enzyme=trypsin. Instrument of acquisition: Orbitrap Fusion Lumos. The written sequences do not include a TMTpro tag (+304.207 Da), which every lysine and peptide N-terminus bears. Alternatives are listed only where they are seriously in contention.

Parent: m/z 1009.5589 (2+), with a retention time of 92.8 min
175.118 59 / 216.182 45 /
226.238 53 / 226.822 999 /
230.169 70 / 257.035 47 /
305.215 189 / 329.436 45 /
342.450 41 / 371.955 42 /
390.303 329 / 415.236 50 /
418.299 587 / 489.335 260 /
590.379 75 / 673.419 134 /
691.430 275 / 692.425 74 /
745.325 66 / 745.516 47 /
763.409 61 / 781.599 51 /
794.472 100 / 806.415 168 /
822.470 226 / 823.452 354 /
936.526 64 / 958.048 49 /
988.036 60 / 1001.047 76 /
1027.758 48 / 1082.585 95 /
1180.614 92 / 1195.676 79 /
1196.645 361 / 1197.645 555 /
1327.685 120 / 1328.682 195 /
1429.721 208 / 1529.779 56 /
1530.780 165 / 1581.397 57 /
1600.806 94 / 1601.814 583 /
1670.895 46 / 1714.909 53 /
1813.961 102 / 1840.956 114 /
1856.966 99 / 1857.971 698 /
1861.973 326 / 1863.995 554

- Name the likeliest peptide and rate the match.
  IATTMPYIPGFLSFR
Match probability: 99%

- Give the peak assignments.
  175.118 is y1; 823.452 is y7; 936.526 is y8; 1196.645 is y10; 1327.685 is y11; 1529.779 is y13; 1600.806 is y14; 418.299 is b1; 489.335 is b2; 590.379 is b3; 691.430 is b4; 822.470 is b5; 1082.585 is b7; 1195.676 is b8; 806.415 is y7-NH3; 673.419 is b4-H2O; 390.303 is a1; 794.472 is a5; 1001.047 is prec-NH3^2+; 415.236 is int IPGF; 305.215 is tag ion; 1328.682 is y11 M+1

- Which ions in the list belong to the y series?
  y1, y7, y8, y10, y11, y13 and y14.

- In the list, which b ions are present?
  b1, b2, b3, b4, b5, b7 and b8.